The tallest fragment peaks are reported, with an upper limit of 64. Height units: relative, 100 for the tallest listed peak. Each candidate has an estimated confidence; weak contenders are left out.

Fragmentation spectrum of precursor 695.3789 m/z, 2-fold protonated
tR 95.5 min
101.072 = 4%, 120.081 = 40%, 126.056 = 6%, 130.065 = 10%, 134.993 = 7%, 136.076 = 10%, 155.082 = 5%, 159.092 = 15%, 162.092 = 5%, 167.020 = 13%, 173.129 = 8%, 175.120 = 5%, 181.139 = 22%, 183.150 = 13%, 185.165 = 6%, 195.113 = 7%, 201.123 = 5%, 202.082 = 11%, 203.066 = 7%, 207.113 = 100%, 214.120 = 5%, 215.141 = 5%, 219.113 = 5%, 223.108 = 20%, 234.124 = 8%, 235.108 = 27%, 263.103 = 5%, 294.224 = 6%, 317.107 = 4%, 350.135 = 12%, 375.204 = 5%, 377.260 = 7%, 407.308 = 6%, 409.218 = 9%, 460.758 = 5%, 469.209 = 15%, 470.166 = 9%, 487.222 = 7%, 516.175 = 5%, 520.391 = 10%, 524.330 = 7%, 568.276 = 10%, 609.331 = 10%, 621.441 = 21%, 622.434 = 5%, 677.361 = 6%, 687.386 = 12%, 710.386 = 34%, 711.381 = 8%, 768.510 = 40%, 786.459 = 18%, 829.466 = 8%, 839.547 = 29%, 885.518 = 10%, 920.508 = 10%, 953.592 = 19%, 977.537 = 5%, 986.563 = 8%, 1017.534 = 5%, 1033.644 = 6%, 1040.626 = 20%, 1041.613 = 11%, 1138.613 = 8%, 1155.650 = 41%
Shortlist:
* SFDSNAFTLLLR(+6): 99%
Chemical formula: C57[13C]6H98N16O19
Precursor error: +2.7 ppm
Explained intensity: 53%
Protein match: COMM domain-containing protein 3 (COMMD3, Q9UBI1)
Species: Homo sapiens
Measured neutral mass: 1388.743 Da
Order taken from the database: S1-F2
Annotated peaks:
101.072 = 4% n/a, 120.081 = 40% F immonium, 126.056 = 6% n/a, 130.065 = 10% n/a, 134.993 = 7% n/a, 136.076 = 10% n/a, 155.082 = 5% n/a, 159.092 = 15% n/a, 162.092 = 5% n/a, 167.020 = 13% n/a, 173.129 = 8% n/a, 175.120 = 5% n/a, 181.139 = 22% y1, 183.150 = 13% n/a, 185.165 = 6% n/a, 195.113 = 7% n/a, 201.123 = 5% n/a, 202.082 = 11% int SN, 203.066 = 7% int DS, 207.113 = 100% a2, 214.120 = 5% n/a, 215.141 = 5% int TL, 219.113 = 5% int AF, 223.108 = 20% n/a, 234.124 = 8% n/a, 235.108 = 27% b2, 263.103 = 5% int FD, 294.224 = 6% y2, 317.107 = 4% n/a, 350.135 = 12% b3, 375.204 = 5% n/a, 377.260 = 7% n/a, 407.308 = 6% y3, 409.218 = 9% n/a, 460.758 = 5% n/a, 469.209 = 15% n/a, 470.166 = 9% n/a, 487.222 = 7% n/a, 516.175 = 5% n/a, 520.391 = 10% y4, 524.330 = 7% n/a, 568.276 = 10% n/a, 609.331 = 10% n/a, 621.441 = 21% y5, 622.434 = 5% n/a, 677.361 = 6% n/a, 687.386 = 12% n/a, 710.386 = 34% n/a, 711.381 = 8% n/a, 768.510 = 40% y6, 786.459 = 18% n/a, 829.466 = 8% n/a, 839.547 = 29% y7, 885.518 = 10% n/a, 920.508 = 10% n/a, 953.592 = 19% y8, 977.537 = 5% n/a, 986.563 = 8% n/a, 1017.534 = 5% n/a, 1033.644 = 6% n/a, 1040.626 = 20% y9, 1041.613 = 11% n/a, 1138.613 = 8% y10-NH3, 1155.650 = 41% y10

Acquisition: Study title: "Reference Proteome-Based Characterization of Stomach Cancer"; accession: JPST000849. Species of origin: Homo sapiens. Recorded for this sample: strain: SNU-1; material: cells; health: stomach cancer; fraction: fraction 7. The proteins underwent trypsin digestion. Fragmentation by HCD; spectra measured on Q Exactive.